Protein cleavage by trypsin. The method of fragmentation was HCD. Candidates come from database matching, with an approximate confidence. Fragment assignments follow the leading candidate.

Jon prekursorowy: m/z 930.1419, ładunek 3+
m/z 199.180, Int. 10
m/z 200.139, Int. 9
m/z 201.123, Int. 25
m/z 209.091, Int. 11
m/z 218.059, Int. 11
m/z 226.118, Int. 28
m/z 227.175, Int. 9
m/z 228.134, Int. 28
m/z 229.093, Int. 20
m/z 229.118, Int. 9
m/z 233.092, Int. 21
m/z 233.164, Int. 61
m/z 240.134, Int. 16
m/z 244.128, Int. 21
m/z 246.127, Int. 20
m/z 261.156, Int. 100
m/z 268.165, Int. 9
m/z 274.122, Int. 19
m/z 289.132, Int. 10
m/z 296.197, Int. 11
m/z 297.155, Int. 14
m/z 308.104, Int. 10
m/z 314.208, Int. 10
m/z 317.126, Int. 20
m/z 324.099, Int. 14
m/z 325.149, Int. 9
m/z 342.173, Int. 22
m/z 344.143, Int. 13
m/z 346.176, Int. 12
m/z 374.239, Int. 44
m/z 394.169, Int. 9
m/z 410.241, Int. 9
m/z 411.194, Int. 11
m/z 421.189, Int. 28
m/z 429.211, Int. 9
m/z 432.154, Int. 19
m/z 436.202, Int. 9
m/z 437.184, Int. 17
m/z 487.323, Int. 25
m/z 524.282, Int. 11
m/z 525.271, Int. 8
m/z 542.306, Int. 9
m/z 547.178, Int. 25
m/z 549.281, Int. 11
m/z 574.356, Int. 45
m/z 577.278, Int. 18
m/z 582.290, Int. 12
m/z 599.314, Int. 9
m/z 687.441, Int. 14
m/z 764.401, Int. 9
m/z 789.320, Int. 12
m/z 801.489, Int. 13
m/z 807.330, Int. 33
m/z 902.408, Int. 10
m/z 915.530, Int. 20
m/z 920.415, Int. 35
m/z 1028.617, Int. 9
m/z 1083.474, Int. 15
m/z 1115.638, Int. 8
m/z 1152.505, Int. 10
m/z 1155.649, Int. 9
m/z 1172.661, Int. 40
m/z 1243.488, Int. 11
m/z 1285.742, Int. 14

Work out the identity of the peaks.
internal LL-28 (199.180), internal LN-28 (200.139), internal SL (201.123), internal C[Carbamidomethyl]G (218.059), internal LL (227.175), internal LN (228.134), internal NN (229.093), internal DI (229.118), a2 (233.164), y2-17 (244.128), internal C[Carbamidomethyl]L-28 (246.127), b2 (261.156), internal C[Carbamidomethyl]L (274.122), internal LSL-18 (296.197), internal FC[Carbamidomethyl] (308.104), internal LSL (314.208), internal C[Carbamidomethyl]GV (317.126), internal YC[Carbamidomethyl] (324.099), internal LNN (342.173), internal DDI (344.143), y3 (374.239), b3 (421.189), internal SLNN (429.211), internal C[Carbamidomethyl]GVD (432.154), internal IYC[Carbamidomethyl] (437.184), y4 (487.323), a5 (549.281), y5 (574.356), b5 (577.278), y6 (687.441), b7-18 (789.320), y7 (801.489), b7 (807.330), b8-18 (902.408), y8 (915.530), b8 (920.415), y9 (1028.617), b9 (1083.474), y10 (1115.638), y11-17 (1155.649), y11 (1172.661), y12 (1285.742)

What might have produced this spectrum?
{"LFC[Carbamidomethyl]GVDDIYC[Carbamidomethyl]LFLGSLNNLSLLNK": "near certain, 99%"}

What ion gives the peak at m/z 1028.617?
What appears at m/z 1028.617 is y9, namely the last 9 residues (LNNLSLLNK), charge 1+.